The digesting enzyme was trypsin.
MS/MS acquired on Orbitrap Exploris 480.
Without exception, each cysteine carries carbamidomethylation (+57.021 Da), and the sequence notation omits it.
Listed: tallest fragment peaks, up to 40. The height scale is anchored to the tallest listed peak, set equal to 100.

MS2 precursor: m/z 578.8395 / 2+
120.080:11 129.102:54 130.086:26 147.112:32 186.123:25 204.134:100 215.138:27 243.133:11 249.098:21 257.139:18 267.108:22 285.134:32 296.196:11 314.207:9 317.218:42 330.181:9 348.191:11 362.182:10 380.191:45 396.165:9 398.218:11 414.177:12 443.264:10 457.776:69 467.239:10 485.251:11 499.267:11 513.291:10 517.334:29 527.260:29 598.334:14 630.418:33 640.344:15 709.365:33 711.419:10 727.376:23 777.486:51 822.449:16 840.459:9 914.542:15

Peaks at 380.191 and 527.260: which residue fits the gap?
The separation is 147.069, consistent with phenylalanine (F) at residue mass 147.068.

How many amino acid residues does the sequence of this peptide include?
10 amino acid residues.

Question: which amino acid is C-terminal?
K (lysine).

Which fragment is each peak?
y2 204.134
y8++ 457.776
y1-H2O 129.102
y7 777.486
b3 380.191
y3 317.218
b6-H2O 709.365
y6 630.418
int HF 285.134
y1 147.112
y5 517.334
b4 527.260
a2 215.138
y1-NH3 130.086
y2-H2O 186.123
b6 727.376
int EH 267.108
int EH-H2O 249.098
int HF-CO 257.139
b7-H2O 822.449
y8 914.542
b5 640.344
int EHF 414.177
Imm-F 120.080
b2 243.133
int HFI 398.218
int ISI-H2O 296.196
a4 499.267
int FIS 348.191
int HFIS 485.251
b3-H2O 362.182
y9-H2O++ 513.291
b7 840.459
int ISI 314.207
int EHF-H2O 396.165
int FIS-H2O 330.181

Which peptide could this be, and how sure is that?
IEHFISILGK
Certainty: 0.99

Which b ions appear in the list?
b2, b3, b4, b5, b6 and b7.

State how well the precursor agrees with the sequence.
Compared with the calculated m/z (578.8399), the error amounts to -0.6 ppm.

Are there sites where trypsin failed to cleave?
No missed cleavages.